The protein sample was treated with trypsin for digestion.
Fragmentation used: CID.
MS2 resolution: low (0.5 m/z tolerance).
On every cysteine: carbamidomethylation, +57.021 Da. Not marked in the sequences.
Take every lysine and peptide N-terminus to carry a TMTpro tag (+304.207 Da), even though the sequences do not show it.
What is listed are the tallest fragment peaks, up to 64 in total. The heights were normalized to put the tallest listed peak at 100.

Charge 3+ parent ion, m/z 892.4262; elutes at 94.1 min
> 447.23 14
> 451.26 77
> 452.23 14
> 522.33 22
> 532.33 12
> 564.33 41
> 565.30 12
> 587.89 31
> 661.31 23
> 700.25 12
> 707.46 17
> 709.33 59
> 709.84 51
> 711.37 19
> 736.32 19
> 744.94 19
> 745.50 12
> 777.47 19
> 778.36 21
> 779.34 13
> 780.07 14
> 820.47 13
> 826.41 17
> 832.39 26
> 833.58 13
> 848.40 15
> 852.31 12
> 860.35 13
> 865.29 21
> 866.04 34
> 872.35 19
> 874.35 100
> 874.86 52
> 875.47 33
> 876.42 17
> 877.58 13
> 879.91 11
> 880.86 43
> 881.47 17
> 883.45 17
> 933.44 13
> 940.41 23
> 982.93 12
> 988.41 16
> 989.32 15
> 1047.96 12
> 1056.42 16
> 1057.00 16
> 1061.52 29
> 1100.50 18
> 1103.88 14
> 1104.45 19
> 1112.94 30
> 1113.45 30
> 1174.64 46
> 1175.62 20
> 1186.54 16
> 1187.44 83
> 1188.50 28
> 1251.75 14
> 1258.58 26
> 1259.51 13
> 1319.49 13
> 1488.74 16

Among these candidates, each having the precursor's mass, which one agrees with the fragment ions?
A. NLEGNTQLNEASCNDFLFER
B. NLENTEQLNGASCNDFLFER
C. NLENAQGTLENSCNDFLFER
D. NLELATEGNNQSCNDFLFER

Choice A (NLEGNTQLNEASCNDFLFER).

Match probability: 99%
Interpreted peaks:
1187.44,y9
451.26,y3
709.33,b10(2+)
1174.64,b8
564.33,y4
587.89,b8(2+)
1113.45,b17(2+)
1061.52,b7
1188.50,y9+i
832.39,b5
1258.58,y10
940.41,y7
661.31,b3
1175.62,b8+i
872.35,y14(2+)
744.94,b11(2+)
711.37,y5
1100.50,y8
826.41,y6
1488.74,b11
1186.54,b18(2+)
1056.42,b16(2+)
452.23,y3+i
833.58,b5+i
1259.51,y10+i
933.44,b6
982.93,b15(2+)
565.30,y4+i
532.33,b2